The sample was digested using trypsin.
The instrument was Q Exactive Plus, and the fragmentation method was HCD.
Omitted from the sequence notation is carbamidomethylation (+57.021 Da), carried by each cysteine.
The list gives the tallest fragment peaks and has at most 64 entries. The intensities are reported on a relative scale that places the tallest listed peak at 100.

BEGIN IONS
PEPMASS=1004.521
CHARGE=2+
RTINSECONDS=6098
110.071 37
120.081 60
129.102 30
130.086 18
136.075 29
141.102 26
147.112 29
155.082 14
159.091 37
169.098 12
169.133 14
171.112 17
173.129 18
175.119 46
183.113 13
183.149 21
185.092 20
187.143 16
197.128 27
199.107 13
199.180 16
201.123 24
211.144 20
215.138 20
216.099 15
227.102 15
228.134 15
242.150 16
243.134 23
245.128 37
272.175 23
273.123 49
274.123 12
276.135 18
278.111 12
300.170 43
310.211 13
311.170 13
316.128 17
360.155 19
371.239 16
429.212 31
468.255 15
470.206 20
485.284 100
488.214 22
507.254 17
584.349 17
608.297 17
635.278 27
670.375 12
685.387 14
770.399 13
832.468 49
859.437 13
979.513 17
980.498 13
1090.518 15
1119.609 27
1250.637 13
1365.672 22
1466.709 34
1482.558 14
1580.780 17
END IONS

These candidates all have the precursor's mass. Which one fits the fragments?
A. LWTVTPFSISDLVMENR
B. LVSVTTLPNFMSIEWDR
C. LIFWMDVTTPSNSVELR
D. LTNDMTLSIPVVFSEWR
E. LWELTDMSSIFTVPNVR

E fits best. The b and y ion matches total 2 for A, 1 for B, 1 for C, 2 for D and 11 for E.

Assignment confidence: 99%
Assignments:
mz,ion
120.081,immonium F
159.091,immonium W
175.119,y1
272.175,a2
300.170,b2
311.170,int. VPN
429.212,b3
468.255,y4-NH3
485.284,y4
584.349,y5
685.387,y6
832.468,y7
1119.609,y10
1250.637,y11
1365.672,y12
1466.709,y13